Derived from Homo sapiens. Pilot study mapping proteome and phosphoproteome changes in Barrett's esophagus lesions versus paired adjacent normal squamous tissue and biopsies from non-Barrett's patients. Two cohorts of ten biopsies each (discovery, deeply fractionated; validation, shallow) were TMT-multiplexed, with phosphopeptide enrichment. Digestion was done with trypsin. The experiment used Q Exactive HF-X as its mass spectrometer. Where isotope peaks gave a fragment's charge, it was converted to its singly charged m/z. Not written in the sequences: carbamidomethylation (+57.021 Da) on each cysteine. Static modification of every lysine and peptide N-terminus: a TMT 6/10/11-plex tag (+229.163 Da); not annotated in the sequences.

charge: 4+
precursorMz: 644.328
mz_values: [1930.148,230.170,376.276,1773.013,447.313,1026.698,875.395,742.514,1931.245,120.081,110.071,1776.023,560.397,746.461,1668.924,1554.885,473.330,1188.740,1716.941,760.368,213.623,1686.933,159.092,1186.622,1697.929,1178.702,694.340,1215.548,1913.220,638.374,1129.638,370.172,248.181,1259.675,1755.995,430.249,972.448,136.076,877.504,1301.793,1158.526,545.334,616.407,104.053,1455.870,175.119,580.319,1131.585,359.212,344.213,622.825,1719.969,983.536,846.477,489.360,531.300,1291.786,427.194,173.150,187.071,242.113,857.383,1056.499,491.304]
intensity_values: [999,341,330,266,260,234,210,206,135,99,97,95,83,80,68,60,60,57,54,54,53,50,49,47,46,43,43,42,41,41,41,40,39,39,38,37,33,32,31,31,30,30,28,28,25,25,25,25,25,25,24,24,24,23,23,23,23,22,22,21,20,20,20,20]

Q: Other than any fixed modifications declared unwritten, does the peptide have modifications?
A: No, nothing to report.

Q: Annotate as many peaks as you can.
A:
ion	m/z
immonium M	104.053
immonium W	159.092
tag ion	230.170
int GPS	242.113
b1	359.212
int PSGQ	370.172
y1	376.276
b2	430.249
y2	447.313
b3	531.300
y3	560.397
y5	746.461
b5	760.368
b6-H2O	857.383
b6	875.395
y6	877.504
b7	972.448
b8	1158.526
b9	1215.548

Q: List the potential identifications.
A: EATNDDPWGPSGQLMGEIAK 0.99

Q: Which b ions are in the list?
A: b1, b2, b3, b5, b6, b7, b8 and b9.